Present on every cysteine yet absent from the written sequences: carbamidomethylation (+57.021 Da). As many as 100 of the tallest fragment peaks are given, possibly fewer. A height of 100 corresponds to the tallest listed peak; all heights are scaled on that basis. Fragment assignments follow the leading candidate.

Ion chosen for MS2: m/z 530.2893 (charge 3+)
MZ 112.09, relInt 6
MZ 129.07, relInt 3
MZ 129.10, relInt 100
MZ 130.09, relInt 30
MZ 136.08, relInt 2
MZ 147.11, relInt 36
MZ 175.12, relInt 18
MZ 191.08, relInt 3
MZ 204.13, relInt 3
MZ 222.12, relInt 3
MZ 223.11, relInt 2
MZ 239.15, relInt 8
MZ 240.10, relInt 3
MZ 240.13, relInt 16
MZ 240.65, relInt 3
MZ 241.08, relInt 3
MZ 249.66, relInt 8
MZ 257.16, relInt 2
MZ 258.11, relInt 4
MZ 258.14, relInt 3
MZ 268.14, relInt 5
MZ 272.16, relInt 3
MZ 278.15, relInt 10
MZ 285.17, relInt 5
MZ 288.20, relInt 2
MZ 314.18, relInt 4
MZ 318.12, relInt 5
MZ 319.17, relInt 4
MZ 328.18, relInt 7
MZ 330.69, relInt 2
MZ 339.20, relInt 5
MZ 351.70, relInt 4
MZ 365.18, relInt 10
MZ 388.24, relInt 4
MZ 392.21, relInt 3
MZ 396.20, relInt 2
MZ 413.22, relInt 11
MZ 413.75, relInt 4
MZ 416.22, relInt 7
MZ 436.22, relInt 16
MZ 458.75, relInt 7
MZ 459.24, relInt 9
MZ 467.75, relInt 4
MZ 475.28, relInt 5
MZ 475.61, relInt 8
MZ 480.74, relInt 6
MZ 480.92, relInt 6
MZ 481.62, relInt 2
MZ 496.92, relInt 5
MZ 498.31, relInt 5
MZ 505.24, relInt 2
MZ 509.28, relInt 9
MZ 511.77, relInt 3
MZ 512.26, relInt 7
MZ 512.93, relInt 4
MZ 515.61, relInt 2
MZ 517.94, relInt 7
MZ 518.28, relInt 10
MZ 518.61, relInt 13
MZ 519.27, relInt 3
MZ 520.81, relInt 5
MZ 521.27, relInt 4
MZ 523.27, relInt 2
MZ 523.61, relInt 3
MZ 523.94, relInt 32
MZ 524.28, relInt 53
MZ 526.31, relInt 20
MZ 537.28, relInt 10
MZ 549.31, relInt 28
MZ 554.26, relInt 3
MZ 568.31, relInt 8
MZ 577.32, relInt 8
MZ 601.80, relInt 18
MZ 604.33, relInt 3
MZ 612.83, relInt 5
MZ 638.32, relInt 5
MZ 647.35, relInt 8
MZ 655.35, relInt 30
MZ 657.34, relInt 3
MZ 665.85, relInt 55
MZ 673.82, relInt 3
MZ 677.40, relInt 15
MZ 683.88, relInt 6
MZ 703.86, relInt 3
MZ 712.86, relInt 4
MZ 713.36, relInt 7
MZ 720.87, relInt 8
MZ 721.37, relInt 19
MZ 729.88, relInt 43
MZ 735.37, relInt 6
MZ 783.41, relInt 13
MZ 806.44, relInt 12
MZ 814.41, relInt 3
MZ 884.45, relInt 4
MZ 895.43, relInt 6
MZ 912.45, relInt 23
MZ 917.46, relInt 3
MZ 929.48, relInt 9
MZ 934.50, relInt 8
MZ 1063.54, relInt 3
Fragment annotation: 147.11 y1, 278.15 y2, 365.18 y3, 436.22 y4, 549.31 y5, 677.40 y6, 339.20 y6++, 806.44 y7, 934.50 y8, 467.75 y8++, 1063.54 y9, 285.17 b2, 413.22 b3, 526.31 b4, 655.35 b5, 328.18 b5++, 783.41 b6, 392.21 b6++, 912.45 b7, 577.32 b9++, 612.83 b10++, 129.10 y1-H2O, 130.09 y1-NH3, 330.69 y6-NH3++, 458.75 y8-H2O++, 459.24 y8-NH3++, 523.27 y9-H2O++, 268.14 b2-NH3, 396.20 b3-NH3, 509.28 b4-NH3, 638.32 b5-NH3, 319.17 b5-H2O++, 895.43 b7-NH3, 511.77 b8-H2O++, 512.26 b8-NH3++, 568.31 b9-H2O++, 604.33 b10-NH3++, 647.35 b11-H2O++, 713.36 b12-NH3++, 498.31 a4, 884.45 a7, 524.28 precursor-H2O+++, 240.10 int(EQ-H2O), 240.13 int(EK-H2O), 258.11 int(EQ), 258.14 int(EK), 272.16 int(LAS), 112.09 immonium R-NH3
Shortlist:
* QRQIEQEKLASMK (prob. 0.99)
Mods: none | Chemical formula: C66H117N21O22S | Theoretical neutral mass: 1587.8403 Da | Source protein: Serine/arginine repetitive matrix protein 1 (SRRM1, Q8IYB3) | Location: 133-145 | Measured neutral mass: 1587.846 Da | Order taken from the database: Q1-R2

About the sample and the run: Species: Homo sapiens. Sample conditions: strain: HEK293T; material: cells. Digestion: trypsin. Note that fragmentation was by HCD.